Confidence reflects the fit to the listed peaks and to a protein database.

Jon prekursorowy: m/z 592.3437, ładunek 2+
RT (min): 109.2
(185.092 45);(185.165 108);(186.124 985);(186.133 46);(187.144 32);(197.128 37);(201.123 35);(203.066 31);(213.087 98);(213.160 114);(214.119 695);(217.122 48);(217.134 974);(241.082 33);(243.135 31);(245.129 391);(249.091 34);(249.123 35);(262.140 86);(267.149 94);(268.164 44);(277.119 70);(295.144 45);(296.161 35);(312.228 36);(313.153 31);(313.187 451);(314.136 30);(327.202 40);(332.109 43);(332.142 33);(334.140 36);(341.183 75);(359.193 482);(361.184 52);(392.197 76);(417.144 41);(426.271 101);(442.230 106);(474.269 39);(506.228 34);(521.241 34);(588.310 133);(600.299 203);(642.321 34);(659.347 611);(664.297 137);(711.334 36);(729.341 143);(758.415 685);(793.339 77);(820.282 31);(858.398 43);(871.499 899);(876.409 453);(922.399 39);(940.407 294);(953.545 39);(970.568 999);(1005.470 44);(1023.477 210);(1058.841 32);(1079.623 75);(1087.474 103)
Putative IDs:
#1 NVVLVANLADR	99%
Modifications: none; Molecular formula: C51H90N16O16; Monoisotopic mass: 1182.6721 Da; Precursor error: +0.7 ppm; Share of listed intensity explained: 54%; Bonds covered: 7 of 10; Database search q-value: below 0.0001; Source protein: Methionine--tRNA ligase (metG, P59077); Observed mass: 1182.673 Da
Matched peaks:
VL-CO internal: 185.17
a2: 186.12
VL internal: 213.16
b2: 214.12
b3-NH3: 296.16
VVL internal: 312.23
b3: 313.19
y3: 361.18
b4: 426.27
y4: 474.27
y5: 588.31
y6-NH3: 642.32
y6: 659.35
y7: 758.42
y8: 871.50
y9-NH3: 953.55
y9: 970.57

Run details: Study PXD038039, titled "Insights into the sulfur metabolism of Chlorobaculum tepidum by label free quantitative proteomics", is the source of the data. This sample is of Chlorobaculum tepidum TLS origin. Experimental condition: material: whole cell lysate; time: 40 hours post incubation. Peptides were produced with trypsin as the protease. Ions fragmented via HCD.